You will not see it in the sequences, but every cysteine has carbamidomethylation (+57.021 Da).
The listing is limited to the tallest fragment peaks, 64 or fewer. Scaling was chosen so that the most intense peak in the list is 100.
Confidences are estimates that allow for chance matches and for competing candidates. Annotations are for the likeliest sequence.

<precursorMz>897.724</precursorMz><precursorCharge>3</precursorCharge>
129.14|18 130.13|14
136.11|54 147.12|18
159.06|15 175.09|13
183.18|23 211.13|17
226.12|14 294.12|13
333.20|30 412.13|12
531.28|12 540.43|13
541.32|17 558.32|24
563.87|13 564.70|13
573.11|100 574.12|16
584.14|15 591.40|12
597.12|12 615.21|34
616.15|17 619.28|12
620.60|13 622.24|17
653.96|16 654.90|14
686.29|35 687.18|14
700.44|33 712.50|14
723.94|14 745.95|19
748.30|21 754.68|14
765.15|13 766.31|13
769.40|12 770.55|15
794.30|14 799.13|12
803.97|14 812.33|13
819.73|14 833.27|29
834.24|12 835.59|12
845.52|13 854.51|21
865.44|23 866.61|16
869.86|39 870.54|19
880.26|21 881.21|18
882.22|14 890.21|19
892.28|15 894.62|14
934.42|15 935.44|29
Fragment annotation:
y10^2	573.11
Imm-Y	136.11
y6	686.29
y5	615.21
y2	333.20
y7	833.27
y4	558.32
b6-18	748.30
y1	147.12
y5 M+1	616.15
y8	934.42
Imm-W	159.06
y6 M+1	687.18
y7 M+1	834.24
b5	619.28
Hits:
#1 KMTEEFDEDSGDYPLTM(+15.99)AGPQWK (prob. 0.99)
Mods: oxidation on M17
Calculated monoisotopic mass: 2690.1516 Da
Cleavages seen: 9 of 22
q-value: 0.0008
From protein: Cohesin subunit SA-2 (Stag2, O35638)
Location: 147-169

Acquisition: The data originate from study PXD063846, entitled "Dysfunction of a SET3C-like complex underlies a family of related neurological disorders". Taxon: Mus musculus. Sample details: material: cells; treatment: bait: wild-type EGFP-ANKRD11. The protease used was trypsin. Fragmentation technique: HCD. MS2 resolution: low (0.5 m/z tolerance).